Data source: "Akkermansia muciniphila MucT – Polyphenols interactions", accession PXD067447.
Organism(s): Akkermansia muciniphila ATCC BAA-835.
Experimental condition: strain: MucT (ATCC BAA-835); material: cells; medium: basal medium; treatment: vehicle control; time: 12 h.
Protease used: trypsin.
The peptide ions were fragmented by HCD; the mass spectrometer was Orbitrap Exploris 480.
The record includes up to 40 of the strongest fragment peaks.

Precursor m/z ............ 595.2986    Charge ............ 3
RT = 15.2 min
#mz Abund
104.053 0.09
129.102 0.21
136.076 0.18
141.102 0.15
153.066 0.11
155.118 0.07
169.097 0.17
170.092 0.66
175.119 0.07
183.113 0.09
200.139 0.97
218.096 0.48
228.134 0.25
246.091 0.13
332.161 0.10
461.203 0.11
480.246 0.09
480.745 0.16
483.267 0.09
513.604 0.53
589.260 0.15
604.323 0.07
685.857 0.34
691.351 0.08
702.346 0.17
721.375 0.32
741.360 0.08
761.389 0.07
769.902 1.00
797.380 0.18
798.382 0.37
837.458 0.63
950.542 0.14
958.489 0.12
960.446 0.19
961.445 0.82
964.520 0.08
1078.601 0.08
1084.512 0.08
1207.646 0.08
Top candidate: NMPAYEQLPKEHQAK
Probability correct: 99%
Molecular formula: C78H122N22O24S | Mass error: +0.9 ppm | Explained intensity: 62% | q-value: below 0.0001 | From protein: Lipoprotein (Amuc_0897, B2UQJ5) | Protein's organism: Akkermansia muciniphila
Fragment assignments:
y13^2 769.902
y2-18 200.139
y7 837.458
y13^3 513.604
a2 218.096
y11^2 685.857
y12^2 721.375
y1-18 129.102
imm Y 136.076
PAYEQL internal 702.346
PAYEQ internal 589.260
y8 950.542
b2 246.091
PAYE internal 461.203
PAY internal 332.161
y4 483.267
imm M 104.053
PKEHQA internal 691.351
y10 1207.646
y9 1078.601
y10^2 604.323
y13-17^2 761.389